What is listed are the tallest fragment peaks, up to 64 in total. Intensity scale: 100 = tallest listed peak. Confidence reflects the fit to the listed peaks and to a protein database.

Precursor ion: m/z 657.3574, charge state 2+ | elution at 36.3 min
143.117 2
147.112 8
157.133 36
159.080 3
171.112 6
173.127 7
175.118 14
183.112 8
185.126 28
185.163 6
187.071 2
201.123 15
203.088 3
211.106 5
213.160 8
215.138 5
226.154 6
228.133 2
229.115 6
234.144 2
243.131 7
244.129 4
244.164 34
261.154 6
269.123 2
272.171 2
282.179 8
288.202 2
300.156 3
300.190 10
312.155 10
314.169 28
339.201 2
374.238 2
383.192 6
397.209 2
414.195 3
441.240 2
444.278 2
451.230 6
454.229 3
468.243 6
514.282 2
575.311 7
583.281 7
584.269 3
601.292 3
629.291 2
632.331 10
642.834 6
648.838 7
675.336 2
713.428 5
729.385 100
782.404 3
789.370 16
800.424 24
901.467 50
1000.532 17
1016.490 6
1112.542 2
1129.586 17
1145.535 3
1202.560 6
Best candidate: AIEVTAPGGGSLNK - 99%
Mods: none; Formula: C56H96N16O20; Explained intensity: 67%; Bond coverage: 10 of 13; Neutral mass: 1312.700 Da; Order taken from the database: A1-I2, G9-S11
Marked peaks: y1 (147.112); a2 (157.133); internal VT-CO (173.127); internal VT-H2O (183.112); b2 (185.126); internal VT (201.123); internal EV-H2O (211.106); internal IE-CO (215.138); internal LN (228.133); internal EV (229.115); internal IE (243.131); y2-NH3 (244.129); y2 (261.154); internal PGGG (269.123); b3 (314.169); y3 (374.238); y10 2+ (451.230); b5 (514.282); y6 (575.311); y7 (632.331); parent-NH3 2+ (648.838); y8 (729.385); y9-H2O (782.404); y9 (800.424); y10 (901.467); y11 (1000.532); y12-NH3 (1112.542); y12 (1129.586)

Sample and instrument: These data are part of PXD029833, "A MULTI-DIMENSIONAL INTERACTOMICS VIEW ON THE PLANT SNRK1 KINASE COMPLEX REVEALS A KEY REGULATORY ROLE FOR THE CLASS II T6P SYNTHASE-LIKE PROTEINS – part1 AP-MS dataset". The material is from Arabidopsis thaliana. Digestion of the proteins employed trypsin.